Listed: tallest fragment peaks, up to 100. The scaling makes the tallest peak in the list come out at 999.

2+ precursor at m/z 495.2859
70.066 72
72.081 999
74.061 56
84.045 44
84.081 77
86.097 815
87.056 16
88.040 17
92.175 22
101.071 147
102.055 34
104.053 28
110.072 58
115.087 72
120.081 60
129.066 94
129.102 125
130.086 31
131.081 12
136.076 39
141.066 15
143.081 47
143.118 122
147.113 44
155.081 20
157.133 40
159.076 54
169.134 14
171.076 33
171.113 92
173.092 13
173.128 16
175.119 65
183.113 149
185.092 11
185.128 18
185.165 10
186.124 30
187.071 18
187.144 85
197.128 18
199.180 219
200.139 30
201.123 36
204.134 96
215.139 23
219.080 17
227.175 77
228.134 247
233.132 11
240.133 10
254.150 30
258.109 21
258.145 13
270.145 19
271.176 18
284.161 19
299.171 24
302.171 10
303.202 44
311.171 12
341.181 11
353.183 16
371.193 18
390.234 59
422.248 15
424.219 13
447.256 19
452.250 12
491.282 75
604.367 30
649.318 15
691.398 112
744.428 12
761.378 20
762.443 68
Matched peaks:
147.113: y1 +K
204.134: y2 +G
303.202: y3 +V
390.234: y4 +S
491.282: y5 +T
604.367: y6 +L
691.398: y7 +S
129.066: b2 +GA
228.134: b3 +V
299.171: b4 +A
129.102: y1-H2O
130.086: y1-NH3
186.124: y2-H2O
744.428: y8-H2O
422.248: y9-H2O 2+
101.071: a2
200.139: a3
271.176: a4
131.081: int AS-CO
141.066: int AS-H2O
143.118: int AV-CO
159.076: int AS
171.113: int AV
173.128: int SL-CO
183.113: int SL-H2O
187.144: int LT-CO
197.128: int LT-H2O
201.123: int SL
215.139: int LT
240.133: int VAS-H2O
258.145: int VAS
284.161: int SLT-H2O
302.171: int SLT
72.081: imm V
74.061: imm T
84.081: imm K-NH3
86.097: imm L/I
Best candidate: GAVASLTSVGK - 99%
Molecular formula: C42H76N12O15; Theoretical neutral mass: 988.5553 Da; Precursor error: +2.0 ppm; Intensity explained: 74%; Backbone bonds with an ion: 9 of 10; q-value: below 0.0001; From protein: Formate acetyltransferase (pflB, B6EH58); Location: 642-652; Organism: Aliivibrio salmonicida; Neutral mass: 988.557 Da; Residues the ladder does not order: G1-A2

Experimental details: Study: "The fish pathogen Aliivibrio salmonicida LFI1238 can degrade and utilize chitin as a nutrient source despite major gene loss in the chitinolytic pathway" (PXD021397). Source species: Aliivibrio salmonicida LFI1238. Conditions of this sample: strain: LFI1238; medium: minimal medium with 1% beta-chitin as sole carbon source; time: mid-exponential phase. Enzymatic digestion was performed using trypsin. The measurements used Q Exactive as the mass spectrometer and HCD for fragmentation.